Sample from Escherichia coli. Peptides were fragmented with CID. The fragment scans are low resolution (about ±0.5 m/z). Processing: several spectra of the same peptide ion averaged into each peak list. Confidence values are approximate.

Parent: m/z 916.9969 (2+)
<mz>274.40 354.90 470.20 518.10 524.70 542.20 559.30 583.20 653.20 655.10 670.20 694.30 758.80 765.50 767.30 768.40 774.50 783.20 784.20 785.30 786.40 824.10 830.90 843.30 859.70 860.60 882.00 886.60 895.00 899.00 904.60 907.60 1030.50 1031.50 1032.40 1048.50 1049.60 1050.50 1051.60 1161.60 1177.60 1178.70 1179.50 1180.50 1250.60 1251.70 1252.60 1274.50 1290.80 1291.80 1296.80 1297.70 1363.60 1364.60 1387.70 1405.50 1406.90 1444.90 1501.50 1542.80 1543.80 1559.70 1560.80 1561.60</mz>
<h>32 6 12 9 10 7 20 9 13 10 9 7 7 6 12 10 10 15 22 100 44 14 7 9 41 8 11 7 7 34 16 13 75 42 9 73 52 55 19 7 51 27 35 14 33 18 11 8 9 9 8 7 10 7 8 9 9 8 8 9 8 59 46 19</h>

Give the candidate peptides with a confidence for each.
DGLLAIAEKHPEIGDVR, 99%

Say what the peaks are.
b5: 470.20
b10++: 524.70
y5-NH3: 542.20
y5: 559.30
b6: 583.20
y6-H2O: 670.20
b13++: 694.30
y7-H2O: 767.30
y14++: 774.50
y7: 785.30
y7 M+1: 786.40
y15++: 830.90
y16++: 859.70
b10-H2O: 1030.50
b10-H2O M+1: 1031.50
b10: 1048.50
b10 M+1: 1049.60
y9: 1050.50
y9 M+1: 1051.60
y10-H2O: 1161.60
y10: 1179.50
y10 M+1: 1180.50
y11: 1250.60
y11 M+1: 1251.70
b12: 1274.50
y12: 1363.60
y12 M+1: 1364.60
b13: 1387.70
b14: 1444.90
b15-NH3: 1542.80
b15-NH3 M+1: 1543.80
b15: 1559.70
b15 M+1: 1560.80

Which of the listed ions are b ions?
b5, b6, b10, b12, b13, b14 and b15.

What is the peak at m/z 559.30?
It is y5 at m/z 559.30: the last 5 residues (IGDVR), charge 1+.

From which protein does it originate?
4-aminobutyrate aminotransferase GabT (gabT, P22256), residues 333 to 349.